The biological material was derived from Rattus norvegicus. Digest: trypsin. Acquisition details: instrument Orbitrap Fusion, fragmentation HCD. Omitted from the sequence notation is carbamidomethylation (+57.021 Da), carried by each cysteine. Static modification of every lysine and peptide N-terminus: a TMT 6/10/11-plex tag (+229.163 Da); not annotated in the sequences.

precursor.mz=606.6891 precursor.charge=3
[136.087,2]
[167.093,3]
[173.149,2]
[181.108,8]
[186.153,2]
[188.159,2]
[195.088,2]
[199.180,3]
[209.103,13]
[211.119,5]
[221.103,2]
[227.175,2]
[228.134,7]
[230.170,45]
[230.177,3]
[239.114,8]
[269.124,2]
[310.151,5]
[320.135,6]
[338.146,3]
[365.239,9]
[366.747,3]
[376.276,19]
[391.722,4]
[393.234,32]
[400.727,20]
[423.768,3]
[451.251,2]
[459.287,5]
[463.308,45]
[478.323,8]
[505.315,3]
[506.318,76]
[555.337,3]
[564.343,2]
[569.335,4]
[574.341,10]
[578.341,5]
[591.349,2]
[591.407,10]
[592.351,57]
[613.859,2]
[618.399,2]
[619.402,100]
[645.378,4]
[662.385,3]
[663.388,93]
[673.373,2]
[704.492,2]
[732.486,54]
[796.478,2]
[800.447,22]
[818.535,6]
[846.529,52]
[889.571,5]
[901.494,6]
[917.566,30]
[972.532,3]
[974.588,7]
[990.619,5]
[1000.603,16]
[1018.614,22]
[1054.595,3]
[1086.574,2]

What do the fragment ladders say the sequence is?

Precursor record: m/z 606.6891 | charge 3+ | neutral mass 1817.045 Da.

We read the y series from the C-terminus, starting from water plus a proton (19.018):
y1 376.276: +357.258 = K(+229.16)
y2 463.308: +87.032 = S
y3 592.351: +129.043 = E
y4 663.388: +71.037 = A
y5 800.447: +137.059 = H
y6 901.494: +101.047 = T
y7 972.532: +71.038 = A
y8 1086.574: +114.042 = N
Beyond the last y ion, up to the whole peptide (MH+): 731.48 = a gap, not read here

Reading the b ions from the N-terminus, with a proton (1.007) as the start:
b1 393.234: +392.227 = Y with the terminal +229.16
b2 506.318: +113.084 = L/I
b3 619.402: +113.084 = L/I
b4 732.486: +113.084 = L/I
b5 846.529: +114.043 = N
b6 917.566: +71.037 = A
b7 1018.614: +101.048 = T

YLILNATHAESK is the matched peptide, and its calculated mass is 1817.045 Da. The ladders do not distinguish L from I.

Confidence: firm, 99%
Fragment matches: [(376.276, "y1+"), (463.308, "y2+"), (592.351, "y3+"), (663.388, "y4+"), (800.447, "y5+"), (400.727, "y5++"), (901.494, "y6+"), (451.251, "y6++"), (972.532, "y7+"), (1086.574, "y8+"), (393.234, "b1+"), (506.318, "b2+"), (619.402, "b3+"), (732.486, "b4+"), (846.529, "b5+"), (917.566, "b6+"), (1018.614, "b7+"), (578.341, "b8++"), (613.859, "b9++"), (574.341, "y3-H2O+"), (645.378, "y4-H2O+"), (391.722, "y5-H2O++"), (1000.603, "b7-H2O+"), (569.335, "b8-H2O++"), (365.239, "a1+"), (478.323, "a2+"), (591.407, "a3+"), (704.492, "a4+"), (818.535, "a5+"), (889.571, "a6+"), (990.619, "a7+"), (181.108, "int. HA-CO"), (199.180, "int. LI-CO"), (209.103, "int. HA"), (211.119, "int. TH-CO"), (221.103, "int. TH-H2O"), (227.175, "int. LI"), (228.134, "int. LN"), (239.114, "int. TH"), (310.151, "int. ATH"), (320.135, "int. HAE-H2O"), (338.146, "int. HAE"), (230.170, "tag ion")]